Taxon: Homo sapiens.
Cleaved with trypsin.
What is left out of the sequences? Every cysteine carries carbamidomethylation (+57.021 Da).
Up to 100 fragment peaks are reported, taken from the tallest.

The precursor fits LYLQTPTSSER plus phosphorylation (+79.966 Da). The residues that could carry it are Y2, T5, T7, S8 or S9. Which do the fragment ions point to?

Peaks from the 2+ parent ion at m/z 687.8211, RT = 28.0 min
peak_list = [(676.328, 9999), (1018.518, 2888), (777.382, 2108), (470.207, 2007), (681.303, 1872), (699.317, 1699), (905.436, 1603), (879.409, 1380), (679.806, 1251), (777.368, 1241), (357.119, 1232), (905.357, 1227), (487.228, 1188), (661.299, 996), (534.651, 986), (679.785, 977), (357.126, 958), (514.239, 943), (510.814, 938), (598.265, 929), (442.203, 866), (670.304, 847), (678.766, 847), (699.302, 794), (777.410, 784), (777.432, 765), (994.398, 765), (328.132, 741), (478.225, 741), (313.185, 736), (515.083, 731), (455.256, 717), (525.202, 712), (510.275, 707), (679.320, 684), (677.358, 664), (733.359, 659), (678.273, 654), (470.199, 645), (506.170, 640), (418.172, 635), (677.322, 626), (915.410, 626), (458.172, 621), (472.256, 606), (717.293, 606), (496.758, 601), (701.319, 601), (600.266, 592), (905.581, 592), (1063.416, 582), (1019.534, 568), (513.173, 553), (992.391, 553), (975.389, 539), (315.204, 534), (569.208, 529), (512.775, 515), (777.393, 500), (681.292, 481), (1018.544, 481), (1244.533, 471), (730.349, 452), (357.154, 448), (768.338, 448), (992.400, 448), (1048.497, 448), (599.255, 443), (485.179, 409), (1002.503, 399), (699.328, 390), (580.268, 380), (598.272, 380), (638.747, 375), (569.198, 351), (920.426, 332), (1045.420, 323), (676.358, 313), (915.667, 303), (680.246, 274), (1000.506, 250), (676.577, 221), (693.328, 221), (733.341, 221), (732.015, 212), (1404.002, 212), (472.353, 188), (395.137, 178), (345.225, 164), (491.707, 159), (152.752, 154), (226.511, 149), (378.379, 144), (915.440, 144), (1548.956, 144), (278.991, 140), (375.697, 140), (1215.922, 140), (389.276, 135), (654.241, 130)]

Y2 accounts for b3 at 470.207, y8 at 905.436 and y9 at 1018.518, which T5 cannot do. Take b3 at 470.207, y6 at 676.328 and y9 at 1018.518: this evidence fits Y2 and not T7. The signal assigned to b3 at 470.207, y6 at 676.328 and y9 at 1018.518 is compatible with Y2 and not with S8. The modification is on Y2: LY[Phospho]LQTPTSSER.

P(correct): 99%
Peak annotations:
m/z 357.119: b2
m/z 470.207: b3
m/z 478.225: y4
m/z 485.179: internal Y[Phospho]LQ
m/z 598.265: b4
m/z 676.328: y6
m/z 681.303: b5-H2O
m/z 699.317: b5
m/z 777.368: y7
m/z 879.409: b7-H2O
m/z 905.436: y8
m/z 1000.506: y9-H2O
m/z 1018.518: y9
m/z 1244.533: y10-NH3